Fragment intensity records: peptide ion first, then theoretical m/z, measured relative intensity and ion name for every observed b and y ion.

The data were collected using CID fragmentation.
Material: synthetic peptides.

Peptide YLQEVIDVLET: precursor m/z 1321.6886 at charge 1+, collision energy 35
405.213=17 (b3) / 461.261=9 (y4) / 534.256=14 (b4) / 633.324=67 (b5) / 689.372=39 (y6) /
746.408=165 (b6) / 861.435=235 (b7) / 917.483=15 (y8) / 960.504=1000 (b8) / 1045.541=44 (y9) /
1073.588=872 (b9) / 1202.630=857 (b10)

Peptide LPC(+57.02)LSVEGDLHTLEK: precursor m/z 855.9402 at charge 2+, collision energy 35
276.155=26 (y2) / 371.175=230 (b3) / 389.239=65 (y3) / 428.232=4 (y7++) / 484.259=124 (b4) /
490.287=146 (y4) / 521.264=6 (y9++) / 570.798=11 (y10++) / 571.291=78 (b5) / 611.300=20 (b11++) /
614.314=21 (y11++) / 627.346=148 (y5) / 661.824=69 (b12++) / 670.359=88 (b6) / 718.366=59 (b13++) /
740.430=299 (y6) / 750.872=409 (y13++) / 782.887=352 (b14++) / 799.398=1000 (y14++) / 799.402=1000 (b7) /
856.423=3 (b8) / 912.479=502 (y8) / 971.450=226 (b9) / 1041.521=518 (y9) / 1084.534=67 (b10) /
1140.589=301 (y10) / 1221.593=151 (b11) / 1227.622=568 (y11) / 1322.641=111 (b12) / 1340.706=164 (y12) /
1435.725=108 (b13) / 1500.736=121 (y13) / 1564.768=69 (b14) / 1597.789=1 (y14)

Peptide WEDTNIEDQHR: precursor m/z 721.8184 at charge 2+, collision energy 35
312.178=79 (y2) / 316.129=116 (b2) / 399.199=17 (y6++) / 431.156=105 (b3) / 440.236=417 (y3) /
456.220=26 (y7++) / 506.744=170 (y8++) / 532.204=67 (b4) / 555.263=503 (y4) / 564.257=623 (y9++) /
628.779=235 (y10++) / 634.763=31 (b10++) / 646.247=101 (b5) / 684.306=1000 (y5) / 759.331=182 (b6) /
797.390=370 (y6) / 888.373=86 (b7) / 911.433=327 (y7) / 1003.400=217 (b8) / 1012.481=370 (y8) /
1127.508=667 (y9) / 1131.459=47 (b9) / 1256.550=60 (y10) / 1268.518=143 (b10)

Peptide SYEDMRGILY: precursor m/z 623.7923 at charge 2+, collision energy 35
182.081=96 (y1) / 251.103=86 (b2) / 295.165=449 (y2) / 311.190=15 (y5++) / 380.145=78 (b3) /
408.249=19 (y3) / 420.171=45 (b7++) / 434.223=17 (y7++) / 465.271=53 (y4) / 476.713=148 (b8++) /
495.172=86 (b4) / 498.745=60 (y8++) / 533.255=1000 (b9++) / 580.276=31 (y9++) / 626.213=4 (b5) /
752.412=43 (y6) / 782.314=127 (b6) / 839.335=39 (b7) / 867.439=125 (y7) / 952.419=793 (b8) /
996.482=186 (y8) / 1065.503=597 (b9)